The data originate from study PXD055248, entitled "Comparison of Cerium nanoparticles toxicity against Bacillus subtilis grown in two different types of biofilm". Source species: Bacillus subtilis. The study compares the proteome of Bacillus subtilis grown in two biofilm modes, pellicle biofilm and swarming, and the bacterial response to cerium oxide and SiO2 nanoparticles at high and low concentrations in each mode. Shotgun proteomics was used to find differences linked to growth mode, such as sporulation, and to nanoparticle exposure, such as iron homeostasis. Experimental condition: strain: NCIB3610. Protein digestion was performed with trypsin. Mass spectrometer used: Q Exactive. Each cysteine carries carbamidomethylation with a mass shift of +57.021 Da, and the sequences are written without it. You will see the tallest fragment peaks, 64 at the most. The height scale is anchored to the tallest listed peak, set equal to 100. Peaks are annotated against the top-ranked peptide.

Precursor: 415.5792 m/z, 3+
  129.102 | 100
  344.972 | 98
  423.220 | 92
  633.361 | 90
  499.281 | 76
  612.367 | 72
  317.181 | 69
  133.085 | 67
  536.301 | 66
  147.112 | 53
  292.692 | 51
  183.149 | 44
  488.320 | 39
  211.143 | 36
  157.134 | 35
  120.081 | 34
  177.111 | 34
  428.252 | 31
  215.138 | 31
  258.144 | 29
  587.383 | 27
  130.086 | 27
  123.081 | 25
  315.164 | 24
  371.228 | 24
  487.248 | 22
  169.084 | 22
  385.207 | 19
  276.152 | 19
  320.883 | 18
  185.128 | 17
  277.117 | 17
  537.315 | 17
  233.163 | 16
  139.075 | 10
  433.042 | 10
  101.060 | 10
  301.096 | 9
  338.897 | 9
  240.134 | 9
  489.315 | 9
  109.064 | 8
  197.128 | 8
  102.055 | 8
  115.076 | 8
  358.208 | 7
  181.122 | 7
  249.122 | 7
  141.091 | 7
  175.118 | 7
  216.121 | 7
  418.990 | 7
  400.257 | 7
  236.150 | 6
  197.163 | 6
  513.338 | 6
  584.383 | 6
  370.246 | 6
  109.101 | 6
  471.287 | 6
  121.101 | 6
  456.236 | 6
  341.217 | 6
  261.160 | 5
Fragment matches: 147.112 -> y1, 276.152 -> y2, 423.220 -> y3, 536.301 -> y4, 633.361 -> y5, 317.181 -> y5(2+), 185.128 -> b2, 370.246 -> b4, 499.281 -> b5, 612.367 -> b6, 129.102 -> y1-H2O, 130.086 -> y1-NH3, 258.144 -> y2-H2O, 177.111 -> b4-NH3(2+), 157.134 -> a2, 471.287 -> a5, 183.149 -> LP-CO internal, 211.143 -> LP internal, 233.163 -> LF-CO internal, 249.122 -> FE-CO internal, 261.160 -> LF internal, 277.117 -> FE internal, 315.164 -> KGE internal, 358.208 -> PLF internal, 487.248 -> PLFE internal, 102.055 -> immonium E, 120.081 -> immonium F
Best candidate: ALKGELPLFEK [almost certain, 99%]
Modifications: none; Intensity explained: 61%; Protein: Probable acyl-CoA dehydrogenase (fadE, O32176); Protein positions: 423-433; Taxon: Bacillus subtilis; Neutral mass: 1243.716 Da; Order not fixed by the main ion series: A1-L2, K3-G4